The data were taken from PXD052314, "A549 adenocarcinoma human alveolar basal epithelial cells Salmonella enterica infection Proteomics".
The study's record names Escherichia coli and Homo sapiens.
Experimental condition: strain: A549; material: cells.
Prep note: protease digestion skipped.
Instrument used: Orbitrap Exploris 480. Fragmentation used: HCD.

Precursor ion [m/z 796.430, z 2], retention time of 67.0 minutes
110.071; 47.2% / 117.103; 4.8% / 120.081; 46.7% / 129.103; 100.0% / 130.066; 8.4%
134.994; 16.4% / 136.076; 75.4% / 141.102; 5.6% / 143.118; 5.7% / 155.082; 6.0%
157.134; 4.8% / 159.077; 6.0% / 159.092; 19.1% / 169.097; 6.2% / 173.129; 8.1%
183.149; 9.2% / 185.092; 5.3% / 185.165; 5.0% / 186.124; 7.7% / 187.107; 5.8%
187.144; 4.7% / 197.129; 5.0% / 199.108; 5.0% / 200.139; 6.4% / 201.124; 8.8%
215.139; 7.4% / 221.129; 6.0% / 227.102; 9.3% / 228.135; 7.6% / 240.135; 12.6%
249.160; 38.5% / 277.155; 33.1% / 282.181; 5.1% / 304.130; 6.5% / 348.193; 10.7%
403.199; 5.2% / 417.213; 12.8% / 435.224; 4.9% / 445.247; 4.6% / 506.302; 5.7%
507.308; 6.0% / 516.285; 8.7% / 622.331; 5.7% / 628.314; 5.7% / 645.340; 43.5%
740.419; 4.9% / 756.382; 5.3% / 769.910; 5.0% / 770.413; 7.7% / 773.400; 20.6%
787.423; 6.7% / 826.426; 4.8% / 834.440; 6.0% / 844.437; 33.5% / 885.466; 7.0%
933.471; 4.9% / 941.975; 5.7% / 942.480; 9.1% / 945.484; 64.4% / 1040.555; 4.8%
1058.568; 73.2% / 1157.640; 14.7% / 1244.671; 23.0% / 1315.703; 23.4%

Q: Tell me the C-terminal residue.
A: Glutamate (E).

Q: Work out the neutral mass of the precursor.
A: 1590.845 Da, calculated as (m/z − 1.00728) × 2.

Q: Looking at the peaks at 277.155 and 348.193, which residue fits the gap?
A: That is a gap of 71.038, so it matches alanine (A) (residue mass 71.037).

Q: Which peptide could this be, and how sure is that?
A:
1) LYASVLTAQPRLME, probability 0.99

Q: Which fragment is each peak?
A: imm. Y = 136.08, int. AS = 159.08, int. SV-18 = 169.10, int. SV = 187.11, int. LT-28 = 187.14, int. LT-18 = 197.13, int. LT = 215.14, a2 = 249.16, b2 = 277.16, b3 = 348.19, b4-18 = 417.21, b4 = 435.22, b5-18 = 516.29, y5-17 = 628.31, y5 = 645.34, y6 = 773.40, precursor-18^2+ = 787.42, y7-18 = 826.43, y7 = 844.44, y8 = 945.48, y9-18 = 1040.56, y9 = 1058.57, y10 = 1157.64, y11 = 1244.67, y12 = 1315.70

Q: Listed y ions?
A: y5, y6, y7, y8, y9, y10, y11 and y12.